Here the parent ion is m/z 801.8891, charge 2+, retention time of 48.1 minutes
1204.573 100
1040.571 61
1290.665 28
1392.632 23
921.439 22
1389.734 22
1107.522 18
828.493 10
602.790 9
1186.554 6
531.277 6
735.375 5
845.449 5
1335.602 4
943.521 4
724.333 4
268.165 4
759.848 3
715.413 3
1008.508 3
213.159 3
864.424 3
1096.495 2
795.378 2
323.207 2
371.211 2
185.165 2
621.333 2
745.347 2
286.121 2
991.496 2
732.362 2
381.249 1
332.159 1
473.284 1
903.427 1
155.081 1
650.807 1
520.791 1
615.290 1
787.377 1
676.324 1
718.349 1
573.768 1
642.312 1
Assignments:
| m/z | ion |
|---|---|
| 621.333 | y5 |
| 735.375 | y6 +N |
| 864.424 | y7 +E |
| 921.439 | y8 +G |
| 1107.522 | y9 +W |
| 1204.573 | y10 +P |
| 602.790 | y10^2 |
| 1335.602 | y11 +M |
| 1392.632 | y12 +G |
| 745.347 | y13^2 +P |
| 268.165 | b3 +LPG |
| 718.349 | y6-17 |
| 903.427 | y8-18 |
| 1186.554 | y10-18 |
| 155.081 | int PG |
| 286.121 | int PGM |
Best hit: LPGMPWGENGLFER (99%)
Modifications: none | Molecular formula: C73H107N19O20S | Calculated mass: 1601.7660 Da | Precursor error: -1.5 ppm | Matched intensity: 53% | From protein: Uncharacterized protein (PPAR00522_LOCUS7247, A0A7S0YDU0) | Protein positions: 93-106 | Order taken from the database: G10-R14

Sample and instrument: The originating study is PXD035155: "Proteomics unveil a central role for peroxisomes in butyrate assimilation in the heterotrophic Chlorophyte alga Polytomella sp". Taxon: Polytomella sp. SAG 198.80. Sample details: strain: SAG 198.80; material: cells; medium: HAP medium with acetate (1 gC/L); time: exponential growth phase. Proteolysis: trypsin. Spectra from Q Exactive HF.